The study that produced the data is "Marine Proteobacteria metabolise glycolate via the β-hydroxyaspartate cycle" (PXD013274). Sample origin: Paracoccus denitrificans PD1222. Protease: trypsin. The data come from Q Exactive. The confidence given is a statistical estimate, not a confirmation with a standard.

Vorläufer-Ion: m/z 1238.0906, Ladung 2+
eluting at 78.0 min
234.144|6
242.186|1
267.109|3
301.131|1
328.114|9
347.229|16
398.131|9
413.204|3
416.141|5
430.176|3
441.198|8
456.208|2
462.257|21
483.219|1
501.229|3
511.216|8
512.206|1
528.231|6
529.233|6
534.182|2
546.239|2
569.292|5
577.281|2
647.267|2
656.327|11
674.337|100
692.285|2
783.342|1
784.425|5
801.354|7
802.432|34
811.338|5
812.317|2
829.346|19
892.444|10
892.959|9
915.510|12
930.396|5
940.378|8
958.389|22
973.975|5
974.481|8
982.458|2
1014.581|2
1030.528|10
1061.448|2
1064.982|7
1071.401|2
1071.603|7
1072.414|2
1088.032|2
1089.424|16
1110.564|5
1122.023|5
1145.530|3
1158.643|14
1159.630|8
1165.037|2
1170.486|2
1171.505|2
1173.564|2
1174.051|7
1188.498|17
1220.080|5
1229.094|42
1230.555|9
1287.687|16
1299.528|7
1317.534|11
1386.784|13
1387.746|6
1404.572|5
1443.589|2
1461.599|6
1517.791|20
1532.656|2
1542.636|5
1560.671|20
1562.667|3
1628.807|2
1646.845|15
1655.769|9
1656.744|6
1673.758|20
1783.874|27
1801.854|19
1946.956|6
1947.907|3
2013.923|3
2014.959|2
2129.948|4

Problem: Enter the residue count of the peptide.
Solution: Its length is 22 residues.

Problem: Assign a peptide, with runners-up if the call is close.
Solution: EGNDLYHEMVESGVIKPDDLSK, 99%

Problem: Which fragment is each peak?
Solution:
  234.144 y2
  242.186 int IK
  267.109 int HE
  301.131 int YH
  328.114 int PDD
  347.229 y3
  398.131 b4-H2O
  416.141 b4
  430.176 int YHE
  441.198 int PDDL
  456.208 int KPDD
  462.257 y4
  501.229 a5
  511.216 b5-H2O
  512.206 b5-NH3
  528.231 int PDDLS
  529.233 b5
  577.281 y5
  656.327 y6-H2O
  674.337 y6
  692.285 b6
  784.425 y7-H2O
  801.354 a7
  802.432 y7
  811.338 b7-H2O
  812.317 b7-NH3
  829.346 b7
  892.444 y16^2
  915.510 y8
  930.396 a8
  940.378 b8-H2O
  958.389 b8
  973.975 y17^2
  974.481 y17^2 M+1
  1014.581 y9
  1030.528 y18^2
  1064.982 b19^2
  1071.401 b9-H2O
  1071.603 y10
  1072.414 b9-NH3
  1088.032 y19^2
  1089.424 b9
  1158.643 y11
  1165.037 b21^2
  1170.486 b10-H2O
  1173.564 y21^2
  1188.498 b10
  1229.094 precursor-H2O^2
  1287.687 y12
  1299.528 b11-H2O
  1317.534 b11
  1404.572 b12
  1443.589 b13-H2O
  1461.599 b13
  1517.791 y14
  1542.636 b14-H2O
  1560.671 b14
  1628.807 y15-H2O
  1646.845 y15
  1655.769 b15-H2O
  1656.744 b15-NH3
  1673.758 b15
  1783.874 y16
  1801.854 b16
  1946.956 y17
  2013.923 b18

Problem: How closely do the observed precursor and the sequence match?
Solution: Taking 1238.0890 as the calculated m/z, the error equals +1.3 ppm.

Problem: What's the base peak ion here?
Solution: The annotation at m/z 674.337 is y6, which stands for the last 6 residues (PDDLSK), charge 1+.

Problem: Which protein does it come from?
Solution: ATP synthase subunit beta (atpD, A1B8P0), residues 187 to 208.